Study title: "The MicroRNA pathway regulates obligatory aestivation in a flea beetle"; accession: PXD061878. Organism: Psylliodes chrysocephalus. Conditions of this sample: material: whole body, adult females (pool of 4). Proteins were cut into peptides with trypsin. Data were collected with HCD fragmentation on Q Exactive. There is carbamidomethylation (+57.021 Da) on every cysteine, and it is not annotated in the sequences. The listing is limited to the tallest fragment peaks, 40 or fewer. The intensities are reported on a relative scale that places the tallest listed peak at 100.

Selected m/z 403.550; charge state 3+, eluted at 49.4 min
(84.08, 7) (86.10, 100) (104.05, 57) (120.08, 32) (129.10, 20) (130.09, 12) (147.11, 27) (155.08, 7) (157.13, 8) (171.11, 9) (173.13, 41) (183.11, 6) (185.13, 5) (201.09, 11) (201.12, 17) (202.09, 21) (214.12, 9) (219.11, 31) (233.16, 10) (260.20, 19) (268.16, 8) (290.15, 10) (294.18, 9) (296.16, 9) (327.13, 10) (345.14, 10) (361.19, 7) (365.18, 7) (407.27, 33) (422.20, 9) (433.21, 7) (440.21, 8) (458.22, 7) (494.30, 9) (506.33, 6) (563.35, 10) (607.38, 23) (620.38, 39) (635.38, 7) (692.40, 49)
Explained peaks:
86.10,imm L/I
104.05,imm M
173.13,internal IS-28
620.38,y6
407.27,y3
120.08,imm F
147.11,y1
129.10,y1-18
260.20,y2
201.12,internal IS
130.09,y1-17
201.09,b2
563.35,y5
214.12,internal GGV
296.16,b3-18
440.21,b5-18
157.13,internal AI-28
84.08,imm K-17
361.19,internal GGVF
458.22,b5
506.33,y4
183.11,internal IS-18
185.13,internal AI
Putative peptide: EAISGMGGVFLK
Confidence: high, 99%
PTMs: none; Chemical formula: C54H89N13O16S; Theoretical neutral mass: 1207.6271 Da; Explained intensity: 67%; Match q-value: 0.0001; Organism: Psylliodes chrysocephalus; Measured neutral mass: 1207.628 Da